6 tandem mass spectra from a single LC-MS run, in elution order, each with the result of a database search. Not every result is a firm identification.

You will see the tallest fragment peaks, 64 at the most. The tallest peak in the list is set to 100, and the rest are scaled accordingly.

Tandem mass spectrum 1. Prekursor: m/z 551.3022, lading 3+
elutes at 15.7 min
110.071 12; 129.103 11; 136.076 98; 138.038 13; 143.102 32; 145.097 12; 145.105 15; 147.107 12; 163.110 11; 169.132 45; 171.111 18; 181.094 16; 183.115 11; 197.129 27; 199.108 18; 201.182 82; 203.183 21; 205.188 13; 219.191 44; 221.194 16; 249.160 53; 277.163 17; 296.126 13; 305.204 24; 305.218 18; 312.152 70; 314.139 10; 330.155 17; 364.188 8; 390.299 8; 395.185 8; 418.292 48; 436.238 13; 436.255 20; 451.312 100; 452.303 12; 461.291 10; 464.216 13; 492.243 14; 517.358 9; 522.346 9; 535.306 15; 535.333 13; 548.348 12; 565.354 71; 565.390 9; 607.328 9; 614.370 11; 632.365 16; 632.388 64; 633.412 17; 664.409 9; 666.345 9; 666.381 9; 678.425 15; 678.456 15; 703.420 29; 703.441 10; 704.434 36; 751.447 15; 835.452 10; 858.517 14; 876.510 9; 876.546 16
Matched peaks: y1 +K(itraq8) = 451.31; y2 +N = 565.35; y3 +L = 678.46; y5 +PT = 876.55; b2 +IY = 277.16; b3 +S = 364.19; y2-NH3 = 548.35; y5-H2O = 858.52; a2 = 249.16; int. DPT-H2O = 296.13; int. PVD = 312.15; int. DPT = 314.14; Y immonium = 136.08; tag ion = 305.22
Call: IYSTPVDPTLNK(itraq8), high
Precursor error: -17.4 ppm
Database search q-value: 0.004

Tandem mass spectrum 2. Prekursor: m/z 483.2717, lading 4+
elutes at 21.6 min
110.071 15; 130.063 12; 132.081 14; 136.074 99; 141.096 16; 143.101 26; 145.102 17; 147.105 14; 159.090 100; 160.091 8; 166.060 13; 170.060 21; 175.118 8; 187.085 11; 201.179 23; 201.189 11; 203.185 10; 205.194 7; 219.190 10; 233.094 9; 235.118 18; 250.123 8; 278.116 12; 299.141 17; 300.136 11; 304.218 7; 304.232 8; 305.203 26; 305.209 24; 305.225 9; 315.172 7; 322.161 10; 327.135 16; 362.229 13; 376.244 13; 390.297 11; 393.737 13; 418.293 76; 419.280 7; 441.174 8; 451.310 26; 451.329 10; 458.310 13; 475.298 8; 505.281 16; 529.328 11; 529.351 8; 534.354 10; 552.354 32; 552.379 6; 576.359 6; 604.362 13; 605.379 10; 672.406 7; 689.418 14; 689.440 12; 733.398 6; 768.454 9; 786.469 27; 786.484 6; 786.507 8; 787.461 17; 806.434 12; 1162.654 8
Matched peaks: y1 +K(itraq8) = 451.31; y2 +T = 552.35; y3 +H = 689.42; y4 +P = 786.48; y4^2 = 393.74; y7 +YNV = 1162.65; b1 +(itraq8)-I = 418.29; b2 +W = 604.36; y2-H2O = 534.35; y3-NH3 = 672.41; y4-H2O = 768.45; a1 = 390.30; a2 = 576.36; int. PH = 235.12; int. YY = 327.14; int. YYN = 441.17; H immonium = 110.07; Y immonium = 136.07; W immonium = 159.09; tag ion = 305.21; W immonium+i = 160.09
Call: (itraq8)-IWYYNVPHTK(itraq8) isolated at M+1, fairly high; alternatively (itraq8)-IWYYN(deam)VPHTK(itraq8), very low
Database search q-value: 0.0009

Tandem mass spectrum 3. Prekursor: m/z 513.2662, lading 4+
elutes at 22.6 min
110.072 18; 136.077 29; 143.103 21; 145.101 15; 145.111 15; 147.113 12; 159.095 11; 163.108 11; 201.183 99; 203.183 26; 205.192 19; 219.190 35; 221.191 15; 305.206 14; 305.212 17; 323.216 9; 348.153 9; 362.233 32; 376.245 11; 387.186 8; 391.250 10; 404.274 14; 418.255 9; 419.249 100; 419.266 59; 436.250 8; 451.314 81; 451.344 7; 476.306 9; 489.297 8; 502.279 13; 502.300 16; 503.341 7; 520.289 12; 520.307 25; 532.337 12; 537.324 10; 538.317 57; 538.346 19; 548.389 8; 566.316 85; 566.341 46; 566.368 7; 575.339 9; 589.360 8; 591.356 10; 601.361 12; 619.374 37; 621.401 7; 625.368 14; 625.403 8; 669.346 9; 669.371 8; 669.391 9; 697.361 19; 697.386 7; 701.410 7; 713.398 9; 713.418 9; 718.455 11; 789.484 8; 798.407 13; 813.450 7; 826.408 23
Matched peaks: y1 +K(itraq8) = 451.31; y2 +S = 538.35; y3 +S = 625.37; y5 +GM = 813.45; b1 +(itraq8)-N = 419.25; b2 +T = 520.31; b3 +V = 619.37; b4 +V = 718.46; b5 +A = 789.48; b2-H2O = 502.30; b3-H2O = 601.36; b4-NH3 = 701.41; a1 = 391.25; a3 = 591.36; tag ion = 305.21
Call: (itraq8)-NTVVAAFDN(deam)GMSSK(itraq8), low; alternatively (itraq8)-NTVVAAFDNGMSSK(itraq8) isolated at M+1, low

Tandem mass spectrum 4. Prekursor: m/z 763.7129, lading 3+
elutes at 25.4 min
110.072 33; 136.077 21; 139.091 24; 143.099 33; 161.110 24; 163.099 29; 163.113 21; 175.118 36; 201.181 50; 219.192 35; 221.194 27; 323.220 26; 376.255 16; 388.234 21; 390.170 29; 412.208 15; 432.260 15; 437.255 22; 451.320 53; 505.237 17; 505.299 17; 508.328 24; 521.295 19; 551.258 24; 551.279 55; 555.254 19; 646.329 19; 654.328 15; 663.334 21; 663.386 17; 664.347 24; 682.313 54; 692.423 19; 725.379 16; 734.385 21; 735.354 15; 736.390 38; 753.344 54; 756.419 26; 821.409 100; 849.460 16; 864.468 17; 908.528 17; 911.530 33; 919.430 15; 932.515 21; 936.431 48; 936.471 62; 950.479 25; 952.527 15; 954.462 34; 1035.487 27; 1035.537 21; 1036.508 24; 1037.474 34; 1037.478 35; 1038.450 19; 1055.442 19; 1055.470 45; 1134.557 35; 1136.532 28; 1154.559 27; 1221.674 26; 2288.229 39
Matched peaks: y1 +R = 175.12; y3 +YV = 437.26; y5 +PE = 663.33; y7 +GT = 821.41; y8 +N(deam) = 936.43; y9 +V = 1035.49; y10 +V = 1134.56; b2 +(itraq8)-MD = 551.28; b3 +M = 682.31; b4 +A = 753.34; b6 +SN = 954.46; b7 +T = 1055.47; b8 +V = 1154.56; y5-NH3 = 646.33; y8-NH3 = 919.43; b4-H2O = 735.35; b7-H2O = 1037.47; b7-NH3 = 1038.45; b8-H2O = 1136.53; a3 = 654.33; Y immonium = 136.08; y5+i = 664.35
Call: (itraq8)-MDMASNTVVVN(deam)GTPEYVR isolated at M+1, fairly high

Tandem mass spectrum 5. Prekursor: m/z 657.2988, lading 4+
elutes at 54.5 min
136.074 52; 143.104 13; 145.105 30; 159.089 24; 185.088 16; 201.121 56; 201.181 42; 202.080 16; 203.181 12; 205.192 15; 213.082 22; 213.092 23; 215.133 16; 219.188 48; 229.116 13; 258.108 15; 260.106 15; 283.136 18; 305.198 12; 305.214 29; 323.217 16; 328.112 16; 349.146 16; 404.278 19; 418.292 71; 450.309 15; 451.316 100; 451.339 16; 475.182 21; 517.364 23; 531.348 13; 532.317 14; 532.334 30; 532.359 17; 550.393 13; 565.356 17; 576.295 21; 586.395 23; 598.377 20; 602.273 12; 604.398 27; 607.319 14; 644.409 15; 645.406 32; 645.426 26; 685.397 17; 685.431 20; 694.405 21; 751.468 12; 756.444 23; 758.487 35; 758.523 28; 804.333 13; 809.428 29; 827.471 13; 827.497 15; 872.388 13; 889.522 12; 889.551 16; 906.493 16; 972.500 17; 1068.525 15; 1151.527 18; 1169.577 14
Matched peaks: y1 +K(itraq8) = 451.32; y2 +N = 565.36; y3 +E = 694.41; y4 +D = 809.43; y5 +Y = 972.50; b2 +DI = 229.12; b7 = 804.33; a2 = 201.12; int. DPD = 328.11; int. SNF = 349.15; int. DPDF = 475.18; int. PDFLE = 602.27; Y immonium = 136.07; tag ion = 305.21
Call: DITDPDFLESNFLFYDENK(itraq8), fairly high
Precursor error: -29.2 ppm
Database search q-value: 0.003

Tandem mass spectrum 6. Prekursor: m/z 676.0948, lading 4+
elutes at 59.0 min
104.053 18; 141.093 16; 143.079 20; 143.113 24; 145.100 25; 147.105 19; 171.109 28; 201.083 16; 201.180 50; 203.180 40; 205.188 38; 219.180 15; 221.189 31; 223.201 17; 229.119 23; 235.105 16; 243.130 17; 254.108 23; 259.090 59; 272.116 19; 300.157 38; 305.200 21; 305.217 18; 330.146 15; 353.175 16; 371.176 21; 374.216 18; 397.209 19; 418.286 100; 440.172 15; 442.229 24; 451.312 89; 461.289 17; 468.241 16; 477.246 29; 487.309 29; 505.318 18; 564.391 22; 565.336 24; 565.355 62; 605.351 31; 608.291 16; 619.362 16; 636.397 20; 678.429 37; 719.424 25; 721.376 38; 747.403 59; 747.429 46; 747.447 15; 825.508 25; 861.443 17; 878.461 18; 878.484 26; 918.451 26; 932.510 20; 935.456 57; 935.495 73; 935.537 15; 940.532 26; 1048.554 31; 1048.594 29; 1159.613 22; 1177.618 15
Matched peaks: y1 +K(itraq8) = 451.31; y2 +N = 565.36; y3 +L = 678.43; y4 +F = 825.51; y5 +D = 940.53; b1 +(itraq8)-L = 418.29; b2 +S = 505.32; b3 +N = 619.36; b4 +Q = 747.43; b5 +M = 878.46; b6 +G = 935.50; b7 +L = 1048.59; b8 +E = 1177.62; b2-H2O = 487.31; b5-NH3 = 861.44; b6-NH3 = 918.45; b8-H2O = 1159.61; a4 = 719.42; int. EAA-H2O = 254.11; int. EAA = 272.12; int. GLE = 300.16; M immonium = 104.05
Call: (itraq8)-LSNQMGLEAAVEAAADFLNK(itraq8) isolated at M+1, medium

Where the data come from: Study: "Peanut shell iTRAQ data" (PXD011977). The origin of the sample is Arachis hypogaea. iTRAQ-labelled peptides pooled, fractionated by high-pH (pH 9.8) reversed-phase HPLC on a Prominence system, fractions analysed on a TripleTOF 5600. The sample: run type: fraction series; material: shell; extract: high-pH reversed-phase peptide fraction; itraq channels: mixed treatment conditions. Proteins were proteolysed with trypsin. The instrument in this experiment was TripleTOF 5600.